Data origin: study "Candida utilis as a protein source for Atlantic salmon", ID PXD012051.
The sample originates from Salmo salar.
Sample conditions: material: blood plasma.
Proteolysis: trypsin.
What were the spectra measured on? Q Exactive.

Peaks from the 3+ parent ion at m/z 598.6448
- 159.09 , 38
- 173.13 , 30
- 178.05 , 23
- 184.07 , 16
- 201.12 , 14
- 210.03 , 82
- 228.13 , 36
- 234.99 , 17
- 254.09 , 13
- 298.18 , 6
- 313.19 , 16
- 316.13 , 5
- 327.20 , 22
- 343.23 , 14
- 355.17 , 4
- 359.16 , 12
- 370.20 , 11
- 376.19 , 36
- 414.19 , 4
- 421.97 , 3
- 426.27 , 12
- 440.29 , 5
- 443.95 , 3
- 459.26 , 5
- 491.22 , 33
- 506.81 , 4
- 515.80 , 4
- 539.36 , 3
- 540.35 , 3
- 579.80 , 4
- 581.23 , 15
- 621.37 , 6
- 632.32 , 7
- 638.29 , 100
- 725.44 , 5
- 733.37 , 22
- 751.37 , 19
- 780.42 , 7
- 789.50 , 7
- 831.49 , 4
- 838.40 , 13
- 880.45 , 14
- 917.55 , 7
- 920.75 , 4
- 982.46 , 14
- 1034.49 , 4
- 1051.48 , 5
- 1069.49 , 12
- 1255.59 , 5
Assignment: INVVLWSGSSIFDNSR, firm
Modifications: none
Calculated mass: 1792.9108 Da
Matched intensity: 55%
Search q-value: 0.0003
Measured neutral mass: 1792.913 Da
Ion assignments:
- 159.09 , 38 = immonium W
- 173.13 , 30 = int SI-CO
- 178.05 , 23 = ?
- 184.07 , 16 = ?
- 201.12 , 14 = int SI
- 210.03 , 82 = ?
- 228.13 , 36 = b(2)
- 234.99 , 17 = ?
- 254.09 , 13 = ?
- 298.18 , 6 = ?
- 313.19 , 16 = int NVV
- 316.13 , 5 = ?
- 327.20 , 22 = b(3)
- 343.23 , 14 = ?
- 355.17 , 4 = ?
- 359.16 , 12 = ?
- 370.20 , 11 = ?
- 376.19 , 36 = y(3)
- 414.19 , 4 = ?
- 421.97 , 3 = ?
- 426.27 , 12 = b(4)
- 440.29 , 5 = ?
- 443.95 , 3 = ?
- 459.26 , 5 = ?
- 491.22 , 33 = y(4)
- 506.81 , 4 = ?
- 515.80 , 4 = ?
- 539.36 , 3 = b(5)
- 540.35 , 3 = ?
- 579.80 , 4 = ?
- 581.23 , 15 = ?
- 621.37 , 6 = ?
- 632.32 , 7 = ?
- 638.29 , 100 = y(5)
- 725.44 , 5 = b(6)
- 733.37 , 22 = ?
- 751.37 , 19 = y(6)
- 780.42 , 7 = ?
- 789.50 , 7 = ?
- 831.49 , 4 = ?
- 838.40 , 13 = y(7)
- 880.45 , 14 = ?
- 917.55 , 7 = ?
- 920.75 , 4 = ?
- 982.46 , 14 = y(9)
- 1034.49 , 4 = ?
- 1051.48 , 5 = y(10)-H2O
- 1069.49 , 12 = y(10)
- 1255.59 , 5 = ?